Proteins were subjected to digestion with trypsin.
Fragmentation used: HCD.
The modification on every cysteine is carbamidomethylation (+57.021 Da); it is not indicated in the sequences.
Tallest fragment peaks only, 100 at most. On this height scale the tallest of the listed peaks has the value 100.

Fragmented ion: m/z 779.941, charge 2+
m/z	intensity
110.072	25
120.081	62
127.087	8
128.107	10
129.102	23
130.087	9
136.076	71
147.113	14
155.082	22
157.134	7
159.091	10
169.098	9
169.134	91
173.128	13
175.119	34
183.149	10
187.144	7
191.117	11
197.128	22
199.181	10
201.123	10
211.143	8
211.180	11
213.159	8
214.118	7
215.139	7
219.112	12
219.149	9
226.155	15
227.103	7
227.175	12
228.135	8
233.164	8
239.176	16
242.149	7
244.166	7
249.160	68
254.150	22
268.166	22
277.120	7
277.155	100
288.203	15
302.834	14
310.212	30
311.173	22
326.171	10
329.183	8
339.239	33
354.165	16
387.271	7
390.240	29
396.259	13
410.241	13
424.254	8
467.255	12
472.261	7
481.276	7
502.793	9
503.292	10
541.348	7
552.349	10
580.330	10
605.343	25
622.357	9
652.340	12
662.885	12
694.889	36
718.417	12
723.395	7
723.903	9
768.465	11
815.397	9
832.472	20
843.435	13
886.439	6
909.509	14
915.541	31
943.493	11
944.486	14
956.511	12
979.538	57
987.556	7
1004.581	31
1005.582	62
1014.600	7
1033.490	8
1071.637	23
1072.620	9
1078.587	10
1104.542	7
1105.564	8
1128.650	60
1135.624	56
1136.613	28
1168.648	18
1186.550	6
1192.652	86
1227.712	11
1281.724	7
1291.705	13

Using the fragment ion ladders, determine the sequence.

Converting the precursor at m/z 779.941 (2+) to neutral mass gives 1557.867 Da.

y ladder, starting at 19.018 for water plus a proton, read from the C-terminus:
y1 175.119: +156.101 = R
y2 288.203: +113.084 = L/I
y3 387.271: +99.068 = V
y5 605.343: +218.072 = a gap, perhaps A + M(+15.99), or M + S
y6 718.417: +113.074 = L/I
y7 832.472: +114.055 = N
y8 979.538: +147.066 = F
y ion 1135.624: +156.086 = a gap, perhaps R, or G + V
y ion 1192.652: +57.028 = G
y ion 1291.705: +99.053 = V
Going from the last y ion to the whole peptide (MH+): 267.17 = an unassigned stretch

Beginning at a proton (1.007), read the b ions from the N-terminus:
b ion 268.166: +267.159 = an unassigned stretch
b ion 424.254: +156.088 = a gap, perhaps R, or G + V
b ion 481.276: +57.022 = G

Across the two ladders, b 481.276 to the complement of y 979.538: 99.07 = V

So far the sequence reads (267.159 Da)VGGVFNL(218.072 Da)VLR, with masses in place of the unread parts. Leu and Ile weigh the same, so both are written L.

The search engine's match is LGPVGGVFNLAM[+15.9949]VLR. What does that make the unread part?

267.159: LGP, 267.158 by calculation
218.072: AM[+15.9949], 218.073 by calculation
The peptide's calculated mass is 1557.870 Da.

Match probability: 0.99
Fragment annotation: 1192.65 [y11], 120.08 [imm F], 1128.65 [y11-CH4SO], 979.54 [y8], 1135.62 [y10], 694.89 [y13²⁺], 175.12 [y1], 915.54 [y8-CH4SO], 605.34 [y5], 1071.64 [y10-CH4SO], 268.17 [b3], 254.15 [int(GPV)], 311.17 [int(GPVG)], 832.47 [y7], 288.20 [y2], 1291.71 [y12], 396.26 [a5], 410.24 [int(PVGGV)], 662.89 [y13-CH4SO²⁺], 718.42 [y6], 1227.71 [y12-CH4SO], 723.90 [y14²⁺+i], 424.25 [b5], 214.12 [int(VGG)], 481.28 [b6], 541.35 [y5-CH4SO], 723.40 [y14²⁺], 387.27 [y3]